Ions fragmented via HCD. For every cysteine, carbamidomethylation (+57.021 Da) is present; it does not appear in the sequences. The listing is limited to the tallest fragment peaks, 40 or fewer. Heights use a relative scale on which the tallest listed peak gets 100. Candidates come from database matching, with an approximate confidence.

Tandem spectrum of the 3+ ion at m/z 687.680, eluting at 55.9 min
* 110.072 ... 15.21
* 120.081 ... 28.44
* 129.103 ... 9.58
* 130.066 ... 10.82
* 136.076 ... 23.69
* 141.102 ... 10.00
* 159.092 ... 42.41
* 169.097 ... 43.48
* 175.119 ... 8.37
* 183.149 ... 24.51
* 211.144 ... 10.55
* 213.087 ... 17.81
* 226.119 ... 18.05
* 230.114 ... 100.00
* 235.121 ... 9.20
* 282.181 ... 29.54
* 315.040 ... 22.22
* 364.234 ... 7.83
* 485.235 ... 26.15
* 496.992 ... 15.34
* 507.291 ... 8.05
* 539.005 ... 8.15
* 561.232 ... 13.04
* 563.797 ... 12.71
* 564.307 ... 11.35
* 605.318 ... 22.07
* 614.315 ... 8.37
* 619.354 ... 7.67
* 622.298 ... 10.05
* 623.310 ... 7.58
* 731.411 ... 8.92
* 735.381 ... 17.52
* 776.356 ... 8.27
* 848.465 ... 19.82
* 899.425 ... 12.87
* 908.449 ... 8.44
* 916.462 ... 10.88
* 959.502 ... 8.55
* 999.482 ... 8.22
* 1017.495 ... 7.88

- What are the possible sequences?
  PALPQGYDGWQILHPSAPN - 99%

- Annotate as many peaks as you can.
  110.072 immonium H
136.076 immonium Y
141.102 a2
159.092 immonium W
169.097 b2
183.149 internal LP-CO
211.144 internal LP
213.087 y2-NH3
226.119 internal PQ
230.114 y2
235.121 internal HP
282.181 b3
364.234 internal ILH
485.235 y5
507.291 b5
561.232 internal PQGYD
622.298 y6
735.381 y7
848.465 y8
899.425 b9
916.462 b17^2+
959.502 y9-NH3

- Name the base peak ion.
  m/z 230.114 is labelled y2, which refers to the last 2 residues (PN), charge 1+.